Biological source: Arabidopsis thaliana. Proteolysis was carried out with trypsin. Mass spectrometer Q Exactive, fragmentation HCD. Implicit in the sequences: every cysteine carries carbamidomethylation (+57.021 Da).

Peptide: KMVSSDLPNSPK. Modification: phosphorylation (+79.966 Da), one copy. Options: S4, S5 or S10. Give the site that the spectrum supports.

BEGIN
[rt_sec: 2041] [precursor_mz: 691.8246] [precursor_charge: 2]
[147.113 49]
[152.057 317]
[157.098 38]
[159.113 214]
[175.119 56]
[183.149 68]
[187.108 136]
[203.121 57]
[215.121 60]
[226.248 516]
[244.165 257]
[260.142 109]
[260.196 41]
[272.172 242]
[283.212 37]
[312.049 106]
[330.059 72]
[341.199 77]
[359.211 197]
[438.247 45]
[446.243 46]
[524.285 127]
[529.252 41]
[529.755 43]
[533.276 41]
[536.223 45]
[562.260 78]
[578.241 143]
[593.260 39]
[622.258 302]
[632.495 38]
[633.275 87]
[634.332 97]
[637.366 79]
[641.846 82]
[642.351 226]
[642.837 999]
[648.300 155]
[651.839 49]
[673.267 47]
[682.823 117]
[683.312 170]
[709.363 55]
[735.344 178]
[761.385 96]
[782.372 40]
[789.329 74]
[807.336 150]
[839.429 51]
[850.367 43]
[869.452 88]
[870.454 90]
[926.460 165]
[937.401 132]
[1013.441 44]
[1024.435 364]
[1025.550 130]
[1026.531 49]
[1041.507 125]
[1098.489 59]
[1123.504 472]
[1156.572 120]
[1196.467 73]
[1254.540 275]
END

Ion evidence (y5 at 622.258, b6 at 648.300 and y6 at 735.344) fits S10, not S5. On the basis of y5 at 622.258, b6 at 648.300 and y6 at 735.344, the site that fits is S10, not S4. S10 bears the modification, and the peptide is KMVSSDLPNS[+79.9663]PK.

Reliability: near certain, 99%
Annotated peaks:
642.837,precursor-H3PO4++
1123.504,y10
1024.435,y9
622.258,y5
1254.540,y11
244.165,y2
159.113,VS-CO internal
359.211,b3
735.344,y6
683.312,precursor-NH3++
926.460,y9-H3PO4
648.300,b6
187.108,VS internal
937.401,y8
524.285,y5-H3PO4
1041.507,b10-H3PO4
1156.572,y11-H3PO4
682.823,precursor-H2O++
260.142,b2
761.385,b7
637.366,y6-H3PO4
562.260,y10++
341.199,b3-H2O
839.429,y8-H3PO4
147.113,y1
446.243,b4
850.367,y7
533.276,b5